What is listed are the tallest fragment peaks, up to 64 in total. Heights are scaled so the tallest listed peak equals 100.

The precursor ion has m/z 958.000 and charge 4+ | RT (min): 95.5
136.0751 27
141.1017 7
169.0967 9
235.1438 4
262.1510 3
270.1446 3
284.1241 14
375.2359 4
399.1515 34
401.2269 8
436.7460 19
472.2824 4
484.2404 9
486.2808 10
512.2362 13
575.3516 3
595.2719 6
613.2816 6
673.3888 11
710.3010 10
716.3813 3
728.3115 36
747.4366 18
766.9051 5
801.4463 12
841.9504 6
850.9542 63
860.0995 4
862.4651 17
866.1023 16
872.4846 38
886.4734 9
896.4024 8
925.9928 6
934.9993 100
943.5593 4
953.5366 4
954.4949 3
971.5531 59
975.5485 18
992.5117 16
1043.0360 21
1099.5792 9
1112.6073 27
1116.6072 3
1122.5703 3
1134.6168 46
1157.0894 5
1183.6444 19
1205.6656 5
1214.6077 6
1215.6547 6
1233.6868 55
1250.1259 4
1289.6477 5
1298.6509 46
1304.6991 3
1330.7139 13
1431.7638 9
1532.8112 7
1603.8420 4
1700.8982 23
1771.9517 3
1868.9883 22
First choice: KGSITSVQAVYVPADDLTDPAPATTFAHLDATTVLSR
Estimated probability: 99%
Chemical formula: C169H270N44O57
Monoisotopic mass: 3827.9581 Da
Share of listed intensity explained: 88%
Cleavages seen: 26 of 36
Protein: ATP synthase subunit beta (ATPB, A0A125YYY5)
Peak annotations: 934.9993 y18^2; 850.9542 y16^2; 971.5531 b10; 1233.6868 b12; 1134.6168 b11; 1298.6509 y25^2; 872.4846 b9; 399.1515 PADD internal; 136.0751 immonium Y; 1112.6073 y10; 1700.8982 y16; 1868.9883 y18; 1043.0360 y20^2; 436.7460 b9^2; 1183.6444 y11; 747.4366 y7; 975.5485 y9; 862.4651 y8; 866.1023 y25^3; 992.5117 y19^2; 284.1241 PAD internal; 512.2362 PADDL internal; 801.4463 b8; 673.3888 b7; 486.2808 b10^2; 1431.7638 y13; 1099.5792 y21^2; 169.0967 b2-17; 886.4734 y17^2; 401.2269 b8^2; 1532.8112 y14; 1214.6077 y23^2; 613.2816 PADDLT internal; 925.9928 y18-18^2; 841.9504 y16-18^2; 1289.6477 y25-18^2; 1157.0894 y22^2; 766.9051 y14^2; 1250.1259 b25^2; 953.5366 b10-18; 375.2359 y3; 943.5593 a10; 235.1438 b5-18^2; 1603.8420 y15; 1771.9517 y17; 1116.6072 b11-18; 575.3516 y5; 716.3813 y13^2; 262.1510 y2; 270.1446 PAT internal

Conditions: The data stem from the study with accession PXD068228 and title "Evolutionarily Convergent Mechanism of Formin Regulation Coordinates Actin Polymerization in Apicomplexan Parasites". The sample derives from Toxoplasma gondii ME49. Conditions of this sample: strain: ME49; extract: in-gel tryptic digest. Proteins were subjected to digestion with trypsin. Source instrument: Orbitrap Eclipse.